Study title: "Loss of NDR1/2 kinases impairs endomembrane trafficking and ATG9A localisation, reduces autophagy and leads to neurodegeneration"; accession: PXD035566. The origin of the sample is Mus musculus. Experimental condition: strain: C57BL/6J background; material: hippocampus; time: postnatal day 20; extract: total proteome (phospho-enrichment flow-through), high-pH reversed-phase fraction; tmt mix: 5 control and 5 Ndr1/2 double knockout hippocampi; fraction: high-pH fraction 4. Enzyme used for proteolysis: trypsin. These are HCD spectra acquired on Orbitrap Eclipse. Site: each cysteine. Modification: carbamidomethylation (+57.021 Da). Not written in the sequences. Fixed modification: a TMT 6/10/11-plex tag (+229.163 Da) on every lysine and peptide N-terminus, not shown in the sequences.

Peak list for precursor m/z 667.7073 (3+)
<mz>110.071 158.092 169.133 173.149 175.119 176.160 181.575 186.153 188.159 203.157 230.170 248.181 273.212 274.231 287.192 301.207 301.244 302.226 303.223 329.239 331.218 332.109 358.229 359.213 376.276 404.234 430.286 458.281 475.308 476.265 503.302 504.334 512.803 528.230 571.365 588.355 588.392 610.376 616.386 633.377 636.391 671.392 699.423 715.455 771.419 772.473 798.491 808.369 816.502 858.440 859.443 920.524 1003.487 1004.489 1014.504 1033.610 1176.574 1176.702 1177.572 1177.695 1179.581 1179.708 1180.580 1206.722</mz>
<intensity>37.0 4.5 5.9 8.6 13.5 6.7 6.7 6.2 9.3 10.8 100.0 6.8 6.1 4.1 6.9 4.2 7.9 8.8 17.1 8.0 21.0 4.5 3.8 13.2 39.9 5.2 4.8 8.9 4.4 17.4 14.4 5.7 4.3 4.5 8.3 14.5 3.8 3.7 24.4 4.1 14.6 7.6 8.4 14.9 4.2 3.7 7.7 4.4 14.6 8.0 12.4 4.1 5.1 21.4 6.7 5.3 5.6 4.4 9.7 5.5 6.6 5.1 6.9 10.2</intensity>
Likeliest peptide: SSVLVTHAELM(ox)PDK
Est. probability: 99%
PTMs: oxidation on M11
Theoretical neutral mass: 2000.1018 Da
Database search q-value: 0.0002
Protein's organism: Mus musculus
Order not fixed by the main ion series: S1-S2, H7-A8, E9-M11, P12-D13
Assignments: 110.07 = imm. H, 230.17 = cleaved tag, 376.28 = y1, 404.23 = b2, 475.31 = a3, 503.30 = b3, 512.80 = b8²⁺, 588.36 = y3, 588.39 = a4, 616.39 = b4, 671.39 = y4-CH4SO, 715.46 = b5, 798.49 = b6-H2O, 816.50 = b6